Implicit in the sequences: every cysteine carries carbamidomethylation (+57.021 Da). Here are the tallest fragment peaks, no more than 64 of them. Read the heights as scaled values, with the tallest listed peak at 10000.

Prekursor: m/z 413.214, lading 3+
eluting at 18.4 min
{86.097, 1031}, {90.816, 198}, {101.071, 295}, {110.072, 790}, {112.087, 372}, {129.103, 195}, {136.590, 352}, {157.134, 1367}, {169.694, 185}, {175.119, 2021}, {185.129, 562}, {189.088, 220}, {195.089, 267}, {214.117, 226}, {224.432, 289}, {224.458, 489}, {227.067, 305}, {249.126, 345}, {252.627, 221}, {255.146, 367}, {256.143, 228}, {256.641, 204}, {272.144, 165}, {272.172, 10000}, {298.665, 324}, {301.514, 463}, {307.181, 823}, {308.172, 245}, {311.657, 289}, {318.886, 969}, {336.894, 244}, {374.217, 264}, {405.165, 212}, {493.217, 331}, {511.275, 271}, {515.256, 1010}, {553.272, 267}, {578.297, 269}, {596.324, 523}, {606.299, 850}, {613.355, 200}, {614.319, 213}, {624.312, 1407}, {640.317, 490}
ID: IGHGTSAVQDPR, probability 0.99
Calculated monoisotopic mass: 1236.6211 Da | Bonds covered: 6 of 11 | Order not shown by the fragments: I1-H3, G4-S6, Q9-D10
Labelled peaks:
{86.097, 1031} "Imm-L/I", {90.816, 198} "n/a", {101.071, 295} "Imm-Q", {110.072, 790} "Imm-H", {112.087, 372} "Imm-R-NH3", {129.103, 195} "n/a", {136.590, 352} "y(2)^2", {157.134, 1367} "n/a", {169.694, 185} "n/a", {175.119, 2021} "y(1)", {185.129, 562} "n/a", {189.088, 220} "int TS", {195.089, 267} "int GH", {214.117, 226} "n/a", {224.432, 289} "n/a", {224.458, 489} "n/a", {227.067, 305} "n/a", {249.126, 345} "y(4)-H2O^2", {252.627, 221} "n/a", {255.146, 367} "y(2)-NH3", {256.143, 228} "n/a", {256.641, 204} "n/a", {272.144, 165} "n/a", {272.172, 10000} "y(2)", {298.665, 324} "y(5)-H2O^2", {301.514, 463} "n/a", {307.181, 823} "n/a", {308.172, 245} "b(3)", {311.657, 289} "n/a", {318.886, 969} "n/a", {336.894, 244} "n/a", {374.217, 264} "n/a", {405.165, 212} "n/a", {493.217, 331} "n/a", {511.275, 271} "n/a", {515.256, 1010} "y(4)", {553.272, 267} "b(6)", {578.297, 269} "n/a", {596.324, 523} "n/a", {606.299, 850} "b(7)-H2O", {613.355, 200} "n/a", {614.319, 213} "y(5)", {624.312, 1407} "b(7)", {640.317, 490} "n/a"

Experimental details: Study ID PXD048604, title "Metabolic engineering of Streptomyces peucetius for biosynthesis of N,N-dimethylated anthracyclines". organism=Streptomyces peucetius subsp. caesius. The digest was prepared with trypsin. Acquisition details: instrument Q Exactive HF, fragmentation HCD.